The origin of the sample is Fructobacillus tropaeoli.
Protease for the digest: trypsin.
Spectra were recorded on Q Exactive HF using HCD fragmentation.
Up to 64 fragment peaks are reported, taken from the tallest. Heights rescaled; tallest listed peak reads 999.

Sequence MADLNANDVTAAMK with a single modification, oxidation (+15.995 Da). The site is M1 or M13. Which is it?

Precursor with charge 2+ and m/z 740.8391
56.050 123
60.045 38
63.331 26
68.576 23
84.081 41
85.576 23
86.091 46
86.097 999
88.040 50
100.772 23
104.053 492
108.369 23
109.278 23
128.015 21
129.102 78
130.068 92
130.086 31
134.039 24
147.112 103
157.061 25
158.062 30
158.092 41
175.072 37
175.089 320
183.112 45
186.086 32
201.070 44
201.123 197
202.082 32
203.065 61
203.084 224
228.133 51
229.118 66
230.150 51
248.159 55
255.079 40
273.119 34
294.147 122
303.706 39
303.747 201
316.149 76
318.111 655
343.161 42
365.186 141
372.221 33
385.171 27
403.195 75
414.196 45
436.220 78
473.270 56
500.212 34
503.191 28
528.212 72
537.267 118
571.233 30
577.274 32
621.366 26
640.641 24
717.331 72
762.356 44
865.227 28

The modified residue is M13: MADLNANDVTAAM(+15.99)K. A fit to b2 at 203.084, b3 at 318.111 and y3 at 365.186 is obtained with M13 and not with M1.

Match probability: 0.99
Fragment annotation: 86.10 = imm(L/I), 318.11 = b3, 104.05 = imm(M), 175.09 = a2, 203.08 = b2, 201.12 = internal VT, 365.19 = y3, 294.15 = y2, 537.27 = y5, 147.11 = y1, 129.10 = y1-H2O, 436.22 = y4, 316.15 = internal DVT, 528.21 = b5-NH3, 229.12 = internal DL, 473.27 = y5-CH4SO, 230.15 = y2-CH4SO, 228.13 = internal LN, 88.04 = imm(D), 414.20 = internal ADLN, 183.11 = internal VT-H2O, 343.16 = internal DLN, 84.08 = imm(K-NH3), 158.09 = internal NA-CO, 372.22 = y4-CH4SO, 186.09 = internal NA, 130.09 = y1-NH3